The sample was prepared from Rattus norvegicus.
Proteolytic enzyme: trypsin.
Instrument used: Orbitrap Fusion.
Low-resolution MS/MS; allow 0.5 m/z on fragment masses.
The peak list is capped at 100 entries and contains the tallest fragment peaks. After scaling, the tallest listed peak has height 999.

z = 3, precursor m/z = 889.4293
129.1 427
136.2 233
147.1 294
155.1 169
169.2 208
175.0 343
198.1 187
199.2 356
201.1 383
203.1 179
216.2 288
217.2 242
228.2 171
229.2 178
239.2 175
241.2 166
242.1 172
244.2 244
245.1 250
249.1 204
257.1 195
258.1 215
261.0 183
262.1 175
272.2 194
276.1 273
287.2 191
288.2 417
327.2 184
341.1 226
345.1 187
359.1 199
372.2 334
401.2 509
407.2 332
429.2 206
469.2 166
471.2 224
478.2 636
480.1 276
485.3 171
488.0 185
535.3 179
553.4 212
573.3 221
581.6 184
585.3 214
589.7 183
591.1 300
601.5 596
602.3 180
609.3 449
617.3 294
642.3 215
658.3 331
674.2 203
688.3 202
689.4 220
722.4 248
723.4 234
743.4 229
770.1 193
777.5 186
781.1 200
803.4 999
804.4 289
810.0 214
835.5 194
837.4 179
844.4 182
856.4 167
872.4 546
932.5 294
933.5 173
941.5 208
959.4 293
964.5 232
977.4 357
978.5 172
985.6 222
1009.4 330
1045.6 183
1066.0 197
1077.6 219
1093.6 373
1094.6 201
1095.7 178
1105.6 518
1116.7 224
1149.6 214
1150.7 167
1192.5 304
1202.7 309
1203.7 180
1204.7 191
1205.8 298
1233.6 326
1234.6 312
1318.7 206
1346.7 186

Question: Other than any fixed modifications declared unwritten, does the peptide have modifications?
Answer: Negative.

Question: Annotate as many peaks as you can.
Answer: 147.1 y1, 276.1 y2, 407.2 y3, 478.2 y4, 609.3 y5, 722.4 y6, 835.5 y7, 964.5 y8, 1093.6 y9, 1192.5 y10, 932.5 y16^2+, 401.2 b3, 201.1 b3^2+, 688.3 b6, 803.4 b7, 977.4 b9, 1105.6 b10, 553.4 b10^2+, 1233.6 b11, 617.3 b11^2+, 1346.7 b12, 471.2 b4-NH3, 872.4 b8-H2O, 959.4 b9-H2O, 573.3 a5, 129.1 y1-H2O or a1, 258.1 a2 or y2-H2O, 804.4 b7 isotope, 978.5 b9 isotope, 1094.6 y9 isotope, 1234.6 b11 isotope

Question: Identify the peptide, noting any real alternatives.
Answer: {"REDSLSDSSQQLQVEELLMAMEK": "99%"}